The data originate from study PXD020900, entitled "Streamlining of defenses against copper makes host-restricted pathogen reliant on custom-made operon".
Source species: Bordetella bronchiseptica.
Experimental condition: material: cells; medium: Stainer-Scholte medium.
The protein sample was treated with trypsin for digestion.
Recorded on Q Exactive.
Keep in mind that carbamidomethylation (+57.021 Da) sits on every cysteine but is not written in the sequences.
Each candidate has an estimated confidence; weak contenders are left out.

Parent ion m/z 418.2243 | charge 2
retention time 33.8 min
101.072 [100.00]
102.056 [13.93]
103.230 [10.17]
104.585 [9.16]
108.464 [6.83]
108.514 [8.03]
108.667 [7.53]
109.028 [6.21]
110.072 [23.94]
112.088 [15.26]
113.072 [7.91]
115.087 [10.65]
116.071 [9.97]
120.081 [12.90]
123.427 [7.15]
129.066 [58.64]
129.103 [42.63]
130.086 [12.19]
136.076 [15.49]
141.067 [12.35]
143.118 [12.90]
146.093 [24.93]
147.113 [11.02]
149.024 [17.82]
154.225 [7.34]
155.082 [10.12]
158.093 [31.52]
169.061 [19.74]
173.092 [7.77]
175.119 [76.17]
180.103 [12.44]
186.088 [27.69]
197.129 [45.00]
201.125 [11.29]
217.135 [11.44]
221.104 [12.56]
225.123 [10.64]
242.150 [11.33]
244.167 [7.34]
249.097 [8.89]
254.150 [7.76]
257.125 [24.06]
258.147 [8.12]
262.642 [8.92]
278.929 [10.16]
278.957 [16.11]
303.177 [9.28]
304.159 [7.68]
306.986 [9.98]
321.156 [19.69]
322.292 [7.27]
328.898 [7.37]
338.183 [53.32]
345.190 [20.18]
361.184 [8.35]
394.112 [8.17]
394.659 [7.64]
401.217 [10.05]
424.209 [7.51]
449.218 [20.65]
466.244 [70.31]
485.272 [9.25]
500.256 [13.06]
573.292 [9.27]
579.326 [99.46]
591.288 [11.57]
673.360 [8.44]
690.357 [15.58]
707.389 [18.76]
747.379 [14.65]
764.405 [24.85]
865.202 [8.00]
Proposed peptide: AGQIQYR
Match probability: 99%
Modified residues: none
Molecular formula: C36H58N12O11
Error: -0.9 ppm
Backbone bonds with an ion: 6 of 6
Taxon: Bordetella bronchiseptica
Order taken from the database: none
Annotated peaks:
175.12 y1+
338.18 y2+
466.24 y3+
579.33 y4+
707.39 y5+
764.41 y6+
129.07 b2+
257.13 b3+
158.09 y1-NH3+
321.16 y2-NH3+
449.22 y3-NH3+
690.36 y5-NH3+
747.38 y6-NH3+
101.07 a2+
186.09 internal-GQ
242.15 internal-QI
112.09 Imm-R-NH3
136.08 Imm-Y